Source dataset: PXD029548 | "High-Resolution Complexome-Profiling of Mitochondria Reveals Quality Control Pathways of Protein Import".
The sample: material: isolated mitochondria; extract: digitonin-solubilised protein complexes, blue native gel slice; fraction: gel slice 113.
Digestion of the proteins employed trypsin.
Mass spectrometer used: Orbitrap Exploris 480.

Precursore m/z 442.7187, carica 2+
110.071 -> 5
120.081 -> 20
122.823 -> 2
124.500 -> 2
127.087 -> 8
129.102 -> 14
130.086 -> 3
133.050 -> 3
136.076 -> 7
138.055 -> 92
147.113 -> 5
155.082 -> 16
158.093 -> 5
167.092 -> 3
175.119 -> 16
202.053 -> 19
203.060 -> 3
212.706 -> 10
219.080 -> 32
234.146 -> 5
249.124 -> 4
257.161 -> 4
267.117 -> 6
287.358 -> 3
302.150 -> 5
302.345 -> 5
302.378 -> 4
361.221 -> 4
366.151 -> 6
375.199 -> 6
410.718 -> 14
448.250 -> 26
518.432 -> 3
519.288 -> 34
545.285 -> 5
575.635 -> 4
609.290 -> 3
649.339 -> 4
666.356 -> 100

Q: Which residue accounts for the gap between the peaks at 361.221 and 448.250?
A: The separation is 87.029, consistent with serine (S) at residue mass 87.032.

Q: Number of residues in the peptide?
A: 8 amino acid residues.

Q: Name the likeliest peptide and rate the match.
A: AM[Oxidation]FASSVR
ID confidence: 99%

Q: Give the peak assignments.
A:
666.356 → y6
519.288 → y5
219.080 → b2
448.250 → y4
120.081 → imm. F
155.082 → b2-CH4SO
175.119 → y1
410.718 → precursor-CH4SO²⁺
366.151 → b3
302.150 → b3-CH4SO
158.093 → y1-NH3
257.161 → y2-NH3
649.339 → y6-NH3
361.221 → y3

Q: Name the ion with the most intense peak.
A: What appears at m/z 666.356 is y6, namely the last 6 residues (FASSVR), charge 1+.